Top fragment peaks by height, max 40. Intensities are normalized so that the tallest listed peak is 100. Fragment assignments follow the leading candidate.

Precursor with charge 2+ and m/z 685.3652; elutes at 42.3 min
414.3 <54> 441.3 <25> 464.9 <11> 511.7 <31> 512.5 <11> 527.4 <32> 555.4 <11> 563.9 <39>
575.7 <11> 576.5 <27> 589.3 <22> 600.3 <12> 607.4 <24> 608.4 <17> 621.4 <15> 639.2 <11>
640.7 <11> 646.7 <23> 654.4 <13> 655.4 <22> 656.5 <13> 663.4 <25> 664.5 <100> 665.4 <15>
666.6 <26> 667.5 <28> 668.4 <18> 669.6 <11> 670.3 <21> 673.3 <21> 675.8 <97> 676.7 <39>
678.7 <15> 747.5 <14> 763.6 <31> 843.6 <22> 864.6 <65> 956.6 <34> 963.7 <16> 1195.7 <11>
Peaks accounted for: y4 (414.3), y5 (527.4), y10²⁺ (563.9), b6-H2O (589.3), b6 (607.4), y11²⁺ (621.4), y6 (664.5), y6 isotope (665.4), y7 (763.6), b8 (843.6), y8 (864.6), b9 (956.6), y9 (963.7), b12 (1195.7)
Potential peptides:
  AGDYVTVHLPAAR [firm]
PTMs: none
Calculated mass: 1368.7150 Da
Explained intensity: 46%
Taxon: Acidithiobacillus caldus

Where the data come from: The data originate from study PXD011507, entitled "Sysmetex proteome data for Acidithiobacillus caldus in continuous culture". Sample organism: Acidithiobacillus caldus. Reference proteome of the acidophilic sulfur-oxidising bacterium Acidithiobacillus caldus grown axenically in continuous culture, part of a biomining project studying planktonic and biofilm cells of single and mixed acidophile cultures on chalcopyrite. Proteolysis was carried out with trypsin. Tandem mass spectra were obtained on LTQ Orbitrap Elite by means of CID fragmentation. Fragment tolerance: 0.5 m/z.